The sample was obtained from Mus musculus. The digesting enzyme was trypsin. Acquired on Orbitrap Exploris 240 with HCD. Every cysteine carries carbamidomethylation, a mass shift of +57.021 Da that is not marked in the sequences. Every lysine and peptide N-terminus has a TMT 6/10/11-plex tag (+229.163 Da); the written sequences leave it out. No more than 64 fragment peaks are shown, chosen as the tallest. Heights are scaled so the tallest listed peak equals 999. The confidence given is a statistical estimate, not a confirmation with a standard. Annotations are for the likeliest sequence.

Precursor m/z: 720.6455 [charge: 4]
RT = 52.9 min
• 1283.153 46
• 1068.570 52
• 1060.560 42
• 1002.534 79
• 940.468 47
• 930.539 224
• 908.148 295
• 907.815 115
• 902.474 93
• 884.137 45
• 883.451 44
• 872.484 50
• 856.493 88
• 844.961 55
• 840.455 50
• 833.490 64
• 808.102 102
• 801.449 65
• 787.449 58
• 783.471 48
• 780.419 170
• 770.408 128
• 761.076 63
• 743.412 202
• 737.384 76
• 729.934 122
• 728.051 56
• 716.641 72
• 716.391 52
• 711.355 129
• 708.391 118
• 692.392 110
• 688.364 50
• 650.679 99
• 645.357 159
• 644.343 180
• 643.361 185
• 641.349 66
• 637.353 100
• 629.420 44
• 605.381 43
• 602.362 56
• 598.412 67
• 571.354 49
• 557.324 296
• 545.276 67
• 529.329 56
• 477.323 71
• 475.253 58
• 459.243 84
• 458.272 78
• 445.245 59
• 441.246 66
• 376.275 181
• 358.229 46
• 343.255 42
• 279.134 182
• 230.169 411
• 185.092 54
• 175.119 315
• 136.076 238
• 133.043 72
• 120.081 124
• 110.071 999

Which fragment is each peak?
175.12 -> y1, 458.27 -> y4, 571.35 -> y5, 833.49 -> y7, 930.54 -> y8, 729.93 -> y11++, 787.45 -> y12++, 844.96 -> y13++, 1068.57 -> y17++, 475.25 -> b2, 645.36 -> b4, 801.45 -> b6, 872.48 -> b7, 711.36 -> b11++, 650.68 -> b14+++, 737.38 -> b16+++, 770.41 -> b17+++, 808.10 -> b18+++, 840.46 -> b19+++, 441.25 -> y4-NH3, 716.39 -> precursor-NH3++++, 529.33 -> int. NGK, 136.08 -> Y immonium, 230.17 -> intact tag, 716.64 -> precursor-NH3++++ iso1

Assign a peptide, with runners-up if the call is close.
* MNLGVGAYRDDNGKPYVLPSVR | 99%

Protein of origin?
Aspartate aminotransferase, mitochondrial (Got2, P05202), residues 60 to 81.